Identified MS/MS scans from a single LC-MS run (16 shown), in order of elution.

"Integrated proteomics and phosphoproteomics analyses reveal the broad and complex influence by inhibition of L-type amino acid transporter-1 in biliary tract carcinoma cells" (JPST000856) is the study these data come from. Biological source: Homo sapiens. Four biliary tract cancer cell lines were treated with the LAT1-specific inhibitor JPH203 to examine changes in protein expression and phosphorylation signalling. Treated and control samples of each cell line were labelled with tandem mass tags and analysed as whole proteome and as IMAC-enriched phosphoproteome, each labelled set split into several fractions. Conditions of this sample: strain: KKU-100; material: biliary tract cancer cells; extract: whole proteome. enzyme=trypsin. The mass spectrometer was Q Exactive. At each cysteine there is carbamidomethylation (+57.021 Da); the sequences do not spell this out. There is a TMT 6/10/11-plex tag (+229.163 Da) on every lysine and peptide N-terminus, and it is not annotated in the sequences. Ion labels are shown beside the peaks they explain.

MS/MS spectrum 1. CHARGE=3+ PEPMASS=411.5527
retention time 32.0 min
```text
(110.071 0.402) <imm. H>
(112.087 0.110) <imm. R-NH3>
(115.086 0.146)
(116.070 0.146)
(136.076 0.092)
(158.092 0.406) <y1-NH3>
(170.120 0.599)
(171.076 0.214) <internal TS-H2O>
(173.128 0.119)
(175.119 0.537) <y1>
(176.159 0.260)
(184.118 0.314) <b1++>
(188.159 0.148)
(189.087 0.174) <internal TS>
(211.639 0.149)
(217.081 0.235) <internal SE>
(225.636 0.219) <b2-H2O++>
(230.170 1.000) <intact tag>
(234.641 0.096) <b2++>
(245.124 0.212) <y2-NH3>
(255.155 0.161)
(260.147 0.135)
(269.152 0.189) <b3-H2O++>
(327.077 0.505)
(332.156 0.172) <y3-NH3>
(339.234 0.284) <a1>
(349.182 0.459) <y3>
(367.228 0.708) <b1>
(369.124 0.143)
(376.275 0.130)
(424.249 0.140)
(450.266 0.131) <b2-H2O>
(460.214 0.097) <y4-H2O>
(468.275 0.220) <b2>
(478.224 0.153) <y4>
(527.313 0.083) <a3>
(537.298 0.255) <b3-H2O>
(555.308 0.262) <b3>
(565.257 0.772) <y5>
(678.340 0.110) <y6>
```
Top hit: HTSISESSR, secure

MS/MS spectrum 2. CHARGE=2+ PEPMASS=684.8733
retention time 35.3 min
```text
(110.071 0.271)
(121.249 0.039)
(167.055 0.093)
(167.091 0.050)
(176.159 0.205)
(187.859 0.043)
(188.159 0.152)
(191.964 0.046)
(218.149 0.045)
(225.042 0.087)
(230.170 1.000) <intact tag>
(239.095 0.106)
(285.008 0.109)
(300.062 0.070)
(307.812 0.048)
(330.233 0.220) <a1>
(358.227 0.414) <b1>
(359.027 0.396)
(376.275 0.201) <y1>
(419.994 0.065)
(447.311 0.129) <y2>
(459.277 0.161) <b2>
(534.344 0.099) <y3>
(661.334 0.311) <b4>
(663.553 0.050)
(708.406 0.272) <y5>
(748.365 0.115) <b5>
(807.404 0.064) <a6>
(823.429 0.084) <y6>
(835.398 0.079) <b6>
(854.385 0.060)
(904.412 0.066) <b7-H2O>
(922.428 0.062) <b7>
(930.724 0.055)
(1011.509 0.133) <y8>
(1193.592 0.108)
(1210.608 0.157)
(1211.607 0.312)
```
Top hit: QTSDSSSAK, secure

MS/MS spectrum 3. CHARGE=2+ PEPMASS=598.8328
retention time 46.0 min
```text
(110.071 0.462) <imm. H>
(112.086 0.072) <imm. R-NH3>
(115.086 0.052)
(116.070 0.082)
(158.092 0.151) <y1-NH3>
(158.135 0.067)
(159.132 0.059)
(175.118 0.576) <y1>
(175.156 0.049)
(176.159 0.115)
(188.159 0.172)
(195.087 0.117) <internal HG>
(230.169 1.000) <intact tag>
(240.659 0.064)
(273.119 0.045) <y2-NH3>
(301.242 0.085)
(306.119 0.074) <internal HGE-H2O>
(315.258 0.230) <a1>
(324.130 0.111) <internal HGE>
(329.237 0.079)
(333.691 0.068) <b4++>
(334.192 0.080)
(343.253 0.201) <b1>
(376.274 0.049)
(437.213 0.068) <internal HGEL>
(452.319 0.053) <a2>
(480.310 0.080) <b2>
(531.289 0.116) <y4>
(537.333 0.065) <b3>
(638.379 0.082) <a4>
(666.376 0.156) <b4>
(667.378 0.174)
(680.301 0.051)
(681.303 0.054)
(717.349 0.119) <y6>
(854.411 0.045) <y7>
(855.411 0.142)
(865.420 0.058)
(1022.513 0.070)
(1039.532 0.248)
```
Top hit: LHGELQDR, secure

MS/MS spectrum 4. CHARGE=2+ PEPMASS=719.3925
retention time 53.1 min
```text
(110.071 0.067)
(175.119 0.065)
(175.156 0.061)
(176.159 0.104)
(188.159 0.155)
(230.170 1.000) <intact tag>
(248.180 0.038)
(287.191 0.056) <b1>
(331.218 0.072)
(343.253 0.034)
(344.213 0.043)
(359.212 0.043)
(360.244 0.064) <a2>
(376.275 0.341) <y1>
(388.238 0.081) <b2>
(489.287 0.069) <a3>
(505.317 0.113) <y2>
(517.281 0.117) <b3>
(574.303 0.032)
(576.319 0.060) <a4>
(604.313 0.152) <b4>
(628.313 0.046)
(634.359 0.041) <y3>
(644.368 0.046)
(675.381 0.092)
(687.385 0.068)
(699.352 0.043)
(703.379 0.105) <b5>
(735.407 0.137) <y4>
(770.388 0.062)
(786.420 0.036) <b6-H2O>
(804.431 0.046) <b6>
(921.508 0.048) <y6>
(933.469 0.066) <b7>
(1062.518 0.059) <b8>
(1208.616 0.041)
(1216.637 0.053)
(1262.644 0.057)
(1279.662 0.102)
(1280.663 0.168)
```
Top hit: GTESVTEEK, secure

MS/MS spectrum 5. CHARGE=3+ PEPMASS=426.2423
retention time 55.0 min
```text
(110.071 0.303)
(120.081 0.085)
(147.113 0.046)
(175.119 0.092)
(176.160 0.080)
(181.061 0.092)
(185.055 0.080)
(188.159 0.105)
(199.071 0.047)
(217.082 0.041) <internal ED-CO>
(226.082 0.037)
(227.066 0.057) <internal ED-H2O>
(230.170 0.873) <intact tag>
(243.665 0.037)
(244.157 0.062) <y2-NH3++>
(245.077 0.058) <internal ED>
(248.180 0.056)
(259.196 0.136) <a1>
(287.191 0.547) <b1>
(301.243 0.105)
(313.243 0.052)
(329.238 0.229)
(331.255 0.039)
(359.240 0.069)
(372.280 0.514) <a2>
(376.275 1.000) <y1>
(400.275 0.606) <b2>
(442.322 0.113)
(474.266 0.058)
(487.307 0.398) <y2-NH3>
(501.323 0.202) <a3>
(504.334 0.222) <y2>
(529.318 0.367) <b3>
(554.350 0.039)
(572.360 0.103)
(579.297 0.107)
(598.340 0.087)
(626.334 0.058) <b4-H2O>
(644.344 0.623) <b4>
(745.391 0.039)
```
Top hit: GLEDEQK, secure

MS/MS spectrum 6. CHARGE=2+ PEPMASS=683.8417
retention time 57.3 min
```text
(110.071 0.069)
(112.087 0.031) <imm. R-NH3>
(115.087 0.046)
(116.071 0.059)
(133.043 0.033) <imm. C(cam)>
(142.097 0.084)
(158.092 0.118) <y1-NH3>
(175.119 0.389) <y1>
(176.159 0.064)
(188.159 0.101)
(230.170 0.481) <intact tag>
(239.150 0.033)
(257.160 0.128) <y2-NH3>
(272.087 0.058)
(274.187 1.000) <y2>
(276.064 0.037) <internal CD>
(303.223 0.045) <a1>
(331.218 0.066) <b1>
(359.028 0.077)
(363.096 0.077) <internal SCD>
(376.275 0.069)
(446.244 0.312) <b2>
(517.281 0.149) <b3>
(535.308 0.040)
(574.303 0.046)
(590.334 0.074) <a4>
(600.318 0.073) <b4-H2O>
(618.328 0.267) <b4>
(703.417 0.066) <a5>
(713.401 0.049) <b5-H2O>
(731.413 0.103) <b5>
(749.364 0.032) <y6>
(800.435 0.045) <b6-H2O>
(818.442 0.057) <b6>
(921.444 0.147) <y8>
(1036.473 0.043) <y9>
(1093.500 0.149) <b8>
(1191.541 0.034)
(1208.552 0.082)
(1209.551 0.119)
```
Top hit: TDATLSCDVR, probable

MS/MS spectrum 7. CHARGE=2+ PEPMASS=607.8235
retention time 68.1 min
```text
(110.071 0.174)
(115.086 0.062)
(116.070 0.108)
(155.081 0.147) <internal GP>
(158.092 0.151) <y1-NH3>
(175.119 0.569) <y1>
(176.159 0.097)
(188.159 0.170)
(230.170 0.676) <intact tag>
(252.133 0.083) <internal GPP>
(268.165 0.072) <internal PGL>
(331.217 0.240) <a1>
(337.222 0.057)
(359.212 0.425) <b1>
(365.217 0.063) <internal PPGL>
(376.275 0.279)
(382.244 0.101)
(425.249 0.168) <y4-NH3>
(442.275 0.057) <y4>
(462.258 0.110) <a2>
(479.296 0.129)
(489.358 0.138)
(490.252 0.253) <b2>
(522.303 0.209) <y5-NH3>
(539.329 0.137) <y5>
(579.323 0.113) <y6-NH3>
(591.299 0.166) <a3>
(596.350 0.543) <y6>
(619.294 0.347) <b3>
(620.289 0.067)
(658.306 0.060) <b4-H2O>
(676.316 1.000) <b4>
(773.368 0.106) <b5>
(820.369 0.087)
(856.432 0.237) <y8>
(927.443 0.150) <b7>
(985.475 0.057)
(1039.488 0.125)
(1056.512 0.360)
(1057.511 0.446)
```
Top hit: EMEGPPGLR, secure

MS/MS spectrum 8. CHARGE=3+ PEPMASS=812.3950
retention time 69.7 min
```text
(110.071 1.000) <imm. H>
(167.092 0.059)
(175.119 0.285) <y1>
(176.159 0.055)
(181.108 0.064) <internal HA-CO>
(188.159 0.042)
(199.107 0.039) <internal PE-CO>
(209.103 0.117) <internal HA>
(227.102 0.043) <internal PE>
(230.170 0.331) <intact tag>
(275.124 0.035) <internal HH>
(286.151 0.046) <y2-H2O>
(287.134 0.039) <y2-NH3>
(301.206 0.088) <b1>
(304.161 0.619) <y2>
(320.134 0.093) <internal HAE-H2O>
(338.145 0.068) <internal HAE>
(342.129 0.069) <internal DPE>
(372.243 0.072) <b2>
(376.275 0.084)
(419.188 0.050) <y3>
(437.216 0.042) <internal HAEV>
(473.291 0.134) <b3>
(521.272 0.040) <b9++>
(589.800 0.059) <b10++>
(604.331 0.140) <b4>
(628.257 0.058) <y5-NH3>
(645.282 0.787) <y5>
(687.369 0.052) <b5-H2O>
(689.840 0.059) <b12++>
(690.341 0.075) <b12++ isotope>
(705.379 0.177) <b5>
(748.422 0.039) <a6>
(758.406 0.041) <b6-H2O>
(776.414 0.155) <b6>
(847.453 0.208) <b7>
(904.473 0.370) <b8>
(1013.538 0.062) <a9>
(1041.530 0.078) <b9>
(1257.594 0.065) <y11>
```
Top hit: AATMTAAGHHAEVVVDPEDER, probable

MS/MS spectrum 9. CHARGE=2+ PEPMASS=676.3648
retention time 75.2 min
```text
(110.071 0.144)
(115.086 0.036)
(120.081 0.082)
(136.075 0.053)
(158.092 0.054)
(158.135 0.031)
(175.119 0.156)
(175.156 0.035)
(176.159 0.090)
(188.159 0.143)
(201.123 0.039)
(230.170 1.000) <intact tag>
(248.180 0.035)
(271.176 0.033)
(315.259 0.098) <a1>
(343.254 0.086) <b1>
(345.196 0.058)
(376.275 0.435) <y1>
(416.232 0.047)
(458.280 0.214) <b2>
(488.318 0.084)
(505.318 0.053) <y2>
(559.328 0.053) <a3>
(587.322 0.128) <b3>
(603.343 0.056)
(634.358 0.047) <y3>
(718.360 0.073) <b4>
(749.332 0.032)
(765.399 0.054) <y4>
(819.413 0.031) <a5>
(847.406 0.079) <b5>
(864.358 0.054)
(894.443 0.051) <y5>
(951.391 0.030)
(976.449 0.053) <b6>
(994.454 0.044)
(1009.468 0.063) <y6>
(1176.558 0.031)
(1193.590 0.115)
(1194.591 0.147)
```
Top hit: IDEMEEK, secure
Probably co-isolated: MGESDDSILR, 2+, precursor 676.34. Ions: y1 175.119, y4 488.318, y5 603.343, b5 749.332, b6 864.358, b7 951.391

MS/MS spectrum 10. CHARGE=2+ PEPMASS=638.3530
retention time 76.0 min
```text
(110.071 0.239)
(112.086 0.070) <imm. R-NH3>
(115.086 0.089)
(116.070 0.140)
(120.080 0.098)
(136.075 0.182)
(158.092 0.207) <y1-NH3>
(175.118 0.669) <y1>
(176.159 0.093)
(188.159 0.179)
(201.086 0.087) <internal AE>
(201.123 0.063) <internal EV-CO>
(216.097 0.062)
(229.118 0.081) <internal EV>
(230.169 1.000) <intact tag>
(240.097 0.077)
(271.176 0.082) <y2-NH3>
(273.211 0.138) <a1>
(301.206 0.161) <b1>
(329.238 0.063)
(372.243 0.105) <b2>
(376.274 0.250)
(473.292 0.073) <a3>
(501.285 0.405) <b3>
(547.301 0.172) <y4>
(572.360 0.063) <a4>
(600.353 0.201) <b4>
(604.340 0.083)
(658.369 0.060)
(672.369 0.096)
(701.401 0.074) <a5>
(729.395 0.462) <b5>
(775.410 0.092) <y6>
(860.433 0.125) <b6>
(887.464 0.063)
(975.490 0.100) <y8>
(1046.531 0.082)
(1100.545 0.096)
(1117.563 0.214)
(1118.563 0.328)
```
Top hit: AAEVEMQLR, secure

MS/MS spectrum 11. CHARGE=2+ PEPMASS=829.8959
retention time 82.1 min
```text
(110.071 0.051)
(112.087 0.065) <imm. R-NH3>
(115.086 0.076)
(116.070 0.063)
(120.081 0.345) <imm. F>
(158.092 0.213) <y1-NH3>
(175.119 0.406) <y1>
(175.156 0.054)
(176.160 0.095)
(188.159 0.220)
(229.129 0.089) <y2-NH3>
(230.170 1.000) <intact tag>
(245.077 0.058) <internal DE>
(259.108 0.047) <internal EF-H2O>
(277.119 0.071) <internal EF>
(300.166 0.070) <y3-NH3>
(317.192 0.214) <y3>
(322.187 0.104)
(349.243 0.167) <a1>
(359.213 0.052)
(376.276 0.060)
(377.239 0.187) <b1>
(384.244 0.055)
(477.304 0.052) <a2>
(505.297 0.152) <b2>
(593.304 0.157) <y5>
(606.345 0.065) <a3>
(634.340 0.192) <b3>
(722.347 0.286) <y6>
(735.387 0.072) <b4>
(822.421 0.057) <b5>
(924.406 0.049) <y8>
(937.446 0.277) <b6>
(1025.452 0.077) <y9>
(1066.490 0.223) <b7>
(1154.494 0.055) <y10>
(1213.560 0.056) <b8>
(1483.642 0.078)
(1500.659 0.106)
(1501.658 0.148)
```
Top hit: FQETSDEFEAAR, secure

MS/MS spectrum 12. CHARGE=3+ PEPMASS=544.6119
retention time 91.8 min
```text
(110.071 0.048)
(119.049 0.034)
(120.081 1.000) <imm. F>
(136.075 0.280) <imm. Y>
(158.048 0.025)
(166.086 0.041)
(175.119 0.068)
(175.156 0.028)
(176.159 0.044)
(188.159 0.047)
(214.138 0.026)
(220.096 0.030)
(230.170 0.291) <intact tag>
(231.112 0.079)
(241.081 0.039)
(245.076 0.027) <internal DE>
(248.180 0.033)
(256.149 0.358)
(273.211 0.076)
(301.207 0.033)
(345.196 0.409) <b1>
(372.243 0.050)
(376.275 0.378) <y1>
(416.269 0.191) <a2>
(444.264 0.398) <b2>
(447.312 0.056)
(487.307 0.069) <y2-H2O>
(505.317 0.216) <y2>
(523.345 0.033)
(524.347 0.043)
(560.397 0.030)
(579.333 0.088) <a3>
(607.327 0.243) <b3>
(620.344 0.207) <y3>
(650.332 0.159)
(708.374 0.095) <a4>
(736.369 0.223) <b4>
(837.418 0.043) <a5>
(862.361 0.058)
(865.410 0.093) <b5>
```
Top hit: DVYEEFDEK, secure

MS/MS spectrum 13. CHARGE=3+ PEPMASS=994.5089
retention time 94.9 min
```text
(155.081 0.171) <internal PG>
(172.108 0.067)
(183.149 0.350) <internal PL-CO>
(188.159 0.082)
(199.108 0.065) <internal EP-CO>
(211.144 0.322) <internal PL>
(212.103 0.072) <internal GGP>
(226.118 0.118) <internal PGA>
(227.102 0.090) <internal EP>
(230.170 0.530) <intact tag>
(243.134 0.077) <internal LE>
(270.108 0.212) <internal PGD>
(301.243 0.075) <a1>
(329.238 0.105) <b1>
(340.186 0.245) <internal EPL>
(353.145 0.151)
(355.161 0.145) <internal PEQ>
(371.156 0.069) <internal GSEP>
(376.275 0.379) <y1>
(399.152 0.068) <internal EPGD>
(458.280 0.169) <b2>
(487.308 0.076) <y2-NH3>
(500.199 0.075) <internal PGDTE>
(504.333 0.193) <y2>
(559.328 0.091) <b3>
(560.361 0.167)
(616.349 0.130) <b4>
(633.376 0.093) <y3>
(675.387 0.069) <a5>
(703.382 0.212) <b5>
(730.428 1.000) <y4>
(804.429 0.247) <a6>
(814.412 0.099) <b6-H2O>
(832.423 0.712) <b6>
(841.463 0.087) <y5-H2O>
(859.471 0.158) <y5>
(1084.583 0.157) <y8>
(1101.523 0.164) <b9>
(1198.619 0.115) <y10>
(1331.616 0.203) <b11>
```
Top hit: VETGSEPGDTEPLELGGPGAEPEQK, secure

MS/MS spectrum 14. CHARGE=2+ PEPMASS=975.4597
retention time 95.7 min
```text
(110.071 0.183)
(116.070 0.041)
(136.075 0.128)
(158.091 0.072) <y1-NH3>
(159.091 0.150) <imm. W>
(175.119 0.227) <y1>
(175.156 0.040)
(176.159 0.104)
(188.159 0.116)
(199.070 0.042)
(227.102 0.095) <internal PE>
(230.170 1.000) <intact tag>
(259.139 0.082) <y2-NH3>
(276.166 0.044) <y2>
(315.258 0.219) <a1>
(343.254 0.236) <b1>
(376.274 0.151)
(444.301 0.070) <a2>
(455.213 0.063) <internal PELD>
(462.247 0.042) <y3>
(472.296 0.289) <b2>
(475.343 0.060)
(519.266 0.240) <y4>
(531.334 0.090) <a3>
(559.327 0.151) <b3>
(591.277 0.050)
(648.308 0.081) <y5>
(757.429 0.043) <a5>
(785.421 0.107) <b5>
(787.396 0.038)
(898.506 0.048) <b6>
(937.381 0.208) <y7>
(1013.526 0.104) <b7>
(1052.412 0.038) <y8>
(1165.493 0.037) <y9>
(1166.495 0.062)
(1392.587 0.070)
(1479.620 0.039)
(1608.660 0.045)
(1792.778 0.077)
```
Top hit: IESPELDCEEGWTR, secure

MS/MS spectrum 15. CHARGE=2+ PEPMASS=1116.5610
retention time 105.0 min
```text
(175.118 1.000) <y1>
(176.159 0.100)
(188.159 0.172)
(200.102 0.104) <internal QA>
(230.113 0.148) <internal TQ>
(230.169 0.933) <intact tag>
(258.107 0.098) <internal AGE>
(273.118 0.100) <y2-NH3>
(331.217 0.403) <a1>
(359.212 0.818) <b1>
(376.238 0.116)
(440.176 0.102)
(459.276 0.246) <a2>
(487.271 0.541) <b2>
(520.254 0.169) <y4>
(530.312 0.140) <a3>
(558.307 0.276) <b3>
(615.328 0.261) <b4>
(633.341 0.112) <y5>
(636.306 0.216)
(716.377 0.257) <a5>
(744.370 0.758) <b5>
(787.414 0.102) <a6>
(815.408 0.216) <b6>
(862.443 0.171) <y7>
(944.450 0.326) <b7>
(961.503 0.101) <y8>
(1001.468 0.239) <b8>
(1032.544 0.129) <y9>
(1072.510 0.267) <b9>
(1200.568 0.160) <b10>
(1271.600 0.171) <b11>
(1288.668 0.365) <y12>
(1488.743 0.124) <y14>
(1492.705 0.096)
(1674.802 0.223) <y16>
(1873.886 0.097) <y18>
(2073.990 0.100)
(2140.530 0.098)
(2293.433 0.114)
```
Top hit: EQAGEAEGAQAVTQLMVDR, secure

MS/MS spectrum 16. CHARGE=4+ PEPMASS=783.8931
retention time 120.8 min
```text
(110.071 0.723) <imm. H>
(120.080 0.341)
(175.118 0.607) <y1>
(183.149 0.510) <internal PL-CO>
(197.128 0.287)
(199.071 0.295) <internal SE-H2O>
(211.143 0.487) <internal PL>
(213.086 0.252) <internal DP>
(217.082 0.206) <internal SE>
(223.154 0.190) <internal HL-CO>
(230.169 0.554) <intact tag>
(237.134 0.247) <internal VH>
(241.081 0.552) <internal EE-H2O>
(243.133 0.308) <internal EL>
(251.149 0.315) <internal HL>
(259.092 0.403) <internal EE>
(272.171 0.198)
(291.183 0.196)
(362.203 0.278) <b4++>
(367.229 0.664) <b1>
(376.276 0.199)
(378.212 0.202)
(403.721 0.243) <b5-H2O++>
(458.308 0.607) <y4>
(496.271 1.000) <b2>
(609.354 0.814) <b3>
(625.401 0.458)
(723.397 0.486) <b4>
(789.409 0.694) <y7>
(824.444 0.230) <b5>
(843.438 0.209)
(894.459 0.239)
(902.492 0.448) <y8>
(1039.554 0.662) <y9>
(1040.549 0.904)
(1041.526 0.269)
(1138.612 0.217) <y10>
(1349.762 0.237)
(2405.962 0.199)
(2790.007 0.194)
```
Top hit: HELNTSEIEEEEDPLVHLSEDVIAR, probable